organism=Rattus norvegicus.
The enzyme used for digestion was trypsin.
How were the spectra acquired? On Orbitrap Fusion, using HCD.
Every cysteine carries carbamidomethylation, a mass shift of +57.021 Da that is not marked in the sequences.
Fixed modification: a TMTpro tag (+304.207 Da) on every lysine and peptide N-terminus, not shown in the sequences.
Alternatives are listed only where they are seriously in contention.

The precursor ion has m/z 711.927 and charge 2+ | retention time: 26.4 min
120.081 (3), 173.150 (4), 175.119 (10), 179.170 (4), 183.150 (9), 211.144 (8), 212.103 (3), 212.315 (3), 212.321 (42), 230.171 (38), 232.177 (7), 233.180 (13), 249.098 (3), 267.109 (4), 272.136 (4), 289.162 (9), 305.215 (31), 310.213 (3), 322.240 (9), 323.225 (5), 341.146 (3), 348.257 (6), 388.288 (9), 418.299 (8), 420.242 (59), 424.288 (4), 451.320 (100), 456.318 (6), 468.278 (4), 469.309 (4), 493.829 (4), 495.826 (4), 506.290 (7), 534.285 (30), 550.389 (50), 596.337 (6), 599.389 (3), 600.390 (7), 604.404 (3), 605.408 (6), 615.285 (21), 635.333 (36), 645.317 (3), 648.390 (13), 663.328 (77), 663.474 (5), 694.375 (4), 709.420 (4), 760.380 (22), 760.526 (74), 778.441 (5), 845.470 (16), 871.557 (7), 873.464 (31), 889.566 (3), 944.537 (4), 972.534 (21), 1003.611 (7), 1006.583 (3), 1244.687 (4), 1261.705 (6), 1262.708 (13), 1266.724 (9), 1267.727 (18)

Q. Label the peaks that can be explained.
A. y1 +K at 451.320, y2 +V at 550.389, y3 +I at 663.474, y4 +P at 760.526, y5 +E at 889.566, y6 +N at 1003.611, b1 +D at 420.242, b2 +N at 534.285, b3 +E at 663.328, b4 +P at 760.380, b5 +I at 873.464, b6 +V at 972.534, y5-H2O at 871.557, b3-H2O at 645.317, a2 at 506.290, a3 at 635.333, a5 at 845.470, a6 at 944.537, internal PI-CO at 183.150, internal PI at 211.144, internal PIV at 310.213, internal NEP at 341.146, tag ion at 305.215

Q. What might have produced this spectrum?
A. DNEPIVK
Probability: 0.99

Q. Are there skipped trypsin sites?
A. No, none.

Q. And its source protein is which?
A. Cyclin-dependent kinase 17 (Cdk17, O35831), residues 38 to 44.

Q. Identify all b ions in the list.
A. b1, b2, b3, b4, b5 and b6.

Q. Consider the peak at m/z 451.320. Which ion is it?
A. It is y1 at m/z 451.320: the last residue (K), charge 1+.